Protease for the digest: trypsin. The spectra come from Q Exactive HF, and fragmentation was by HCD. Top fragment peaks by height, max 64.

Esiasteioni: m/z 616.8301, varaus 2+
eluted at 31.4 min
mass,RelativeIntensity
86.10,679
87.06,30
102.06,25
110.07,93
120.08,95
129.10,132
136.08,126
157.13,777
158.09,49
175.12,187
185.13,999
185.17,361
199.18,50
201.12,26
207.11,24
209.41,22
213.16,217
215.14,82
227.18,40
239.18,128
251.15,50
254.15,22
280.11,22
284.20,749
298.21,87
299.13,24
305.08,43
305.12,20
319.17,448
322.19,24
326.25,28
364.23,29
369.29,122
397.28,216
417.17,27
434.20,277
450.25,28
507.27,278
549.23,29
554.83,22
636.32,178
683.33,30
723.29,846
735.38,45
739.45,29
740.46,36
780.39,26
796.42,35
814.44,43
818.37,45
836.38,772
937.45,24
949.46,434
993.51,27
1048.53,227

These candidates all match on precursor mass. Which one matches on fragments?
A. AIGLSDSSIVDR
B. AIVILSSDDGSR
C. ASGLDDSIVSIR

The peptide is AIVILSSDDGSR (B).

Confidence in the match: 0.99
Ion assignments: 86.10 -> imm(L/I) | 157.13 -> a2 | 158.09 -> y1-NH3 | 175.12 -> y1 | 185.13 -> b2 | 185.17 -> int. IV-CO | 199.18 -> int. IL-CO | 201.12 -> int. LS | 213.16 -> int. IV | 227.18 -> int. IL | 284.20 -> b3 | 319.17 -> y3 | 326.25 -> int. IVI | 369.29 -> a4 | 397.28 -> b4 | 417.17 -> y4-NH3 | 434.20 -> y4 | 549.23 -> y5 | 723.29 -> y7 | 818.37 -> y8-H2O | 836.38 -> y8 | 949.46 -> y9 | 1048.53 -> y10